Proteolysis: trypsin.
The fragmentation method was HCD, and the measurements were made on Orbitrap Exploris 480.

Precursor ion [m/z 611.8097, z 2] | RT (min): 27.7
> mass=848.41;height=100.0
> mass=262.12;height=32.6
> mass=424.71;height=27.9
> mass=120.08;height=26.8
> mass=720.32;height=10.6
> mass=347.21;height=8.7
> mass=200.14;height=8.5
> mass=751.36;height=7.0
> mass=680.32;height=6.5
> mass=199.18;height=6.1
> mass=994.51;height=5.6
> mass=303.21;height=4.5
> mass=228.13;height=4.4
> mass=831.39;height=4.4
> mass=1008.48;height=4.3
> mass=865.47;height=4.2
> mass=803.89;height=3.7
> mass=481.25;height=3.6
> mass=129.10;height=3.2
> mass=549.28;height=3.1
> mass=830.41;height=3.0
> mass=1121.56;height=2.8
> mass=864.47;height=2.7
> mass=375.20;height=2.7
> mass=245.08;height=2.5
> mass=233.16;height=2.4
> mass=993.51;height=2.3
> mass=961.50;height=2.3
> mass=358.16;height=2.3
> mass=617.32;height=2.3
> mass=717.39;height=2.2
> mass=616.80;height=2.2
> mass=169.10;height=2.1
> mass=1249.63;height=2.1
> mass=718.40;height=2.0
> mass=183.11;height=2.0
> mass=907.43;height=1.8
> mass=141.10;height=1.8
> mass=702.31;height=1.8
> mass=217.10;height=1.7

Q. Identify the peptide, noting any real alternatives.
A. GGFIPAMMDRK
P(correct): 99%

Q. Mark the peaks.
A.
m/z 120.08: F immonium
m/z 129.10: y_1-H2O
m/z 141.10: internal PA-CO
m/z 169.10: internal PA
m/z 262.12: b_3
m/z 303.21: y_2
m/z 347.21: a_4
m/z 375.20: b_4
m/z 424.71: y_7++
m/z 481.25: y_8++
m/z 549.28: y_4
m/z 680.32: y_5
m/z 702.31: internal PAMMDR
m/z 751.36: y_6
m/z 830.41: y_7-H2O
m/z 831.39: y_7-NH3
m/z 848.41: y_7
m/z 961.50: y_8
Likely co-fragmented peptide: LIDEIQLTQEKMSER (3+), giving y_7 907.43, y_8 1008.48, y_9 1121.56, y_10 1249.63